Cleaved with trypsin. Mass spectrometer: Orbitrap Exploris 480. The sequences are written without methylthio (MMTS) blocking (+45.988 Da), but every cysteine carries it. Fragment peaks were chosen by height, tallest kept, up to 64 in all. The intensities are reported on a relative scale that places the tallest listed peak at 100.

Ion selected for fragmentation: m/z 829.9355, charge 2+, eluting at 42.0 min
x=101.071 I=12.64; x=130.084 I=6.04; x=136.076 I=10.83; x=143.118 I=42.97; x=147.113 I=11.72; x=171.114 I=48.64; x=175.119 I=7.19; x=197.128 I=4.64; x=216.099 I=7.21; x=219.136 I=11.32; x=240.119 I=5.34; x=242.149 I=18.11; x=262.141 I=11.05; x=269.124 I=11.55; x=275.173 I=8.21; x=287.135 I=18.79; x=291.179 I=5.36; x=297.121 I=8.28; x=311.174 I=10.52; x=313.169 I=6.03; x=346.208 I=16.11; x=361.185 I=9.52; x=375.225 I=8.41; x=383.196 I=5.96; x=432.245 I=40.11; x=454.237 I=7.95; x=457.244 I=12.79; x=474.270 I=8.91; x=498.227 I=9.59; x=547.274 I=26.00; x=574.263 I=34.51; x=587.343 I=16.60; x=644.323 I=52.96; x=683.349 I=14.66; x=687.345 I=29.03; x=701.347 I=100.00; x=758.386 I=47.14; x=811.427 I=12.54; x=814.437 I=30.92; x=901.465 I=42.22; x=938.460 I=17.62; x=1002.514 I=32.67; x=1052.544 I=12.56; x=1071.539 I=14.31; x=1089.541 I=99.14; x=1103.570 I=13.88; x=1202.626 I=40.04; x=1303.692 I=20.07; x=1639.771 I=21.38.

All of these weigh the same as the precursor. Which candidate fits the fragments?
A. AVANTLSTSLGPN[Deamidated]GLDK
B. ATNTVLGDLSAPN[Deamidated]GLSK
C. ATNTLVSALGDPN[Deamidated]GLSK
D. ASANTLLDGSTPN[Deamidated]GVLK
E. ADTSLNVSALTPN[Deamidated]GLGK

The answer is A. In terms of matched b and y ions, the counts are 16 for A, 3 for B, 3 for C, 1 for D and 2 for E.

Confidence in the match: 99%
Labelled peaks:
mz,ion
143.118,a2+
147.113,y1+
171.114,b2+
216.099,internal NT
242.149,b3+
262.141,y2+
269.124,internal ANT-H2O
287.135,internal ANT
375.225,y3+
383.196,internal LGPN[Deamidated]
432.245,y4+
457.244,b5+
547.274,y5+
644.323,y6+
683.349,y7-H2O+
701.347,y7+
814.437,y8+
901.465,y9+
1002.514,y10+
1071.539,y11-H2O+
1089.541,y11+
1202.626,y12+
1303.692,y13+